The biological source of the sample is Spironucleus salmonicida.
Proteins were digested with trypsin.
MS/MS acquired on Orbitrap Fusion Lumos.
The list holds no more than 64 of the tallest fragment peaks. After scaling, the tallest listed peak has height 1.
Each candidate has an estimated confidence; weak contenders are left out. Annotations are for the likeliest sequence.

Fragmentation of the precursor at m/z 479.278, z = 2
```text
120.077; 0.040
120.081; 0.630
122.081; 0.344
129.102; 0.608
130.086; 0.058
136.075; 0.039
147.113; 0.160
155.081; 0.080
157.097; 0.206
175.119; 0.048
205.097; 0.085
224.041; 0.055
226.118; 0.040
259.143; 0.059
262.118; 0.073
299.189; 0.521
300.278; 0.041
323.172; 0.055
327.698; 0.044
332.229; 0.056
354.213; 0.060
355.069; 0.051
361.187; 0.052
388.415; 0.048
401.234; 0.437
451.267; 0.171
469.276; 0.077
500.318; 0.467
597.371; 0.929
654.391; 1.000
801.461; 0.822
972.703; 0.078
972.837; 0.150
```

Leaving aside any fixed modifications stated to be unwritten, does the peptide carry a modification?
No.

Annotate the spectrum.
y1+ at 147.113, y3+ at 332.229, y5+ at 500.318, y6+ at 597.371, y6++ at 299.189, y7+ at 654.391, y7++ at 327.698, y8+ at 801.461, y8++ at 401.234, b2+ at 157.097, b4+ at 361.187, y1-NH3+ at 130.086, a2+ at 129.102, int GP at 155.081, int FG at 205.097, int PAG at 226.118, int GPPA at 323.172, int PAGK at 354.213, int PPAGK at 451.267, imm. F at 120.081

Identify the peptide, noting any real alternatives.
* GVFGPPAGKK (confidence 99%)

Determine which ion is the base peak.
Peak m/z 654.391 -> y7+: the last 7 residues (GPPAGKK), charge 1+.

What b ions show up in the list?
b2 and b4.